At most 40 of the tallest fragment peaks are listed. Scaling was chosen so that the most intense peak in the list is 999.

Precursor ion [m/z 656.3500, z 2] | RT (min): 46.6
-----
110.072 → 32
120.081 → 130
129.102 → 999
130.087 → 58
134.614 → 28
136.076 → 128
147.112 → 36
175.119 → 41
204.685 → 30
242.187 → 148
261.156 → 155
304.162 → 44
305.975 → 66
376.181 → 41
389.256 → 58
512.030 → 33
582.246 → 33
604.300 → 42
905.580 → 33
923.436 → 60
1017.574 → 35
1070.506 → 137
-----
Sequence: LKFGVYDIDNK, very strong
Modifications: none; Elemental formula: C61H94N14O18; Precursor error: -1.2 ppm; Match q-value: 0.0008; Protein: Copine-3 (CPNE3, O75131); Protein's organism: Homo sapiens; Neutral mass: 1310.685 Da; Residues the ladder does not order: L1-K2, G4-Y6, D7-I8
Assigned peaks:
147.112 → y1
261.156 → y2
376.181 → y3
604.300 → y5
923.436 → y8
1070.506 → y9
242.187 → b2
389.256 → b3
129.102 → y1-H2O
130.087 → y1-NH3
304.162 → internal FGV
120.081 → imm(F)
136.076 → imm(Y)

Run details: organism=Homo sapiens. Conditions of this sample: run type: fraction series; material: kidney cortex biopsy, pooled; fraction: gel slice 12. Proteins were cut into peptides with trypsin. The instrument used was Q Exactive HF.